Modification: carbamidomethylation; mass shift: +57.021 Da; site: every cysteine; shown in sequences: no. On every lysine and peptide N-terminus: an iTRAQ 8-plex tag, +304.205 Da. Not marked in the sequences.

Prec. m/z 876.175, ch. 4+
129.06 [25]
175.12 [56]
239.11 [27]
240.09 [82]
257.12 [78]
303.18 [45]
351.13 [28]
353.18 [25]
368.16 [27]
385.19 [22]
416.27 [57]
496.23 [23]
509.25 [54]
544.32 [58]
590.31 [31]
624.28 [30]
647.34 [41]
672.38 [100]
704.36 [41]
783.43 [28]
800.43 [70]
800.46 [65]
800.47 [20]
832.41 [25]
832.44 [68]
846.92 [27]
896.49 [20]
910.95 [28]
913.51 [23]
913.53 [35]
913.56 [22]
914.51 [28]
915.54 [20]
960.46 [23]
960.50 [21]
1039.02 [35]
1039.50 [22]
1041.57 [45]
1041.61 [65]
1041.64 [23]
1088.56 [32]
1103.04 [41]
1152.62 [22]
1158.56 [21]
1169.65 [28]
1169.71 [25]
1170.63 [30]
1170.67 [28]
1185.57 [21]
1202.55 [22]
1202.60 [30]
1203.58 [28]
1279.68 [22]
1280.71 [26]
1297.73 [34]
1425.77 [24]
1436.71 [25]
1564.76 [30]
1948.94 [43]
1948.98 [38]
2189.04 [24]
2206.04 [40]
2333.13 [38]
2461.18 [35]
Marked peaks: 175.12 [y1], 303.18 [y2], 416.27 [y3], 544.32 [y4], 672.38 [y5], 800.43 [y6], 913.51 [y7], 1041.57 [y8], 1169.65 [y9], 1297.73 [y10], 1425.77 [y11], 590.31 [b5], 647.34 [b6], 704.36 [b7], 832.41 [b8], 960.50 [b9], 1088.56 [b11], 1202.60 [b12], 1436.71 [b14], 1564.76 [b15], 846.92 [b16^2], 910.95 [b17^2], 1948.94 [b18], 1039.02 [b19^2], 1103.04 [b20^2], 2333.13 [b21], 2461.18 [b22], 896.49 [y7-NH3], 1152.62 [y9-NH3], 1185.57 [b12-NH3], 1158.56 [b21-NH3^2]
Sequence: GGGGGGGQQGANPHQQQQQQQQQLQQQIQR
Certainty: 99%
Runners-up: none close
Molecular formula: C134[13C]7H229N54[15N]O50
Theoretical neutral mass: 3500.7273 Da
Cleavages seen: 23 of 29
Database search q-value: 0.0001
Taxon: Arachis hypogaea
Residues whose order the peaks leave open: G1-G5, G10-A11, P13-H14

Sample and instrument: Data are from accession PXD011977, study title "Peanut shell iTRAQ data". The sample originates from Arachis hypogaea. The sample: run type: fraction series; material: shell; extract: high-pH reversed-phase peptide fraction; itraq channels: mixed treatment conditions. Protein digestion was performed with trypsin. Tandem mass spectra were obtained on TripleTOF 5600.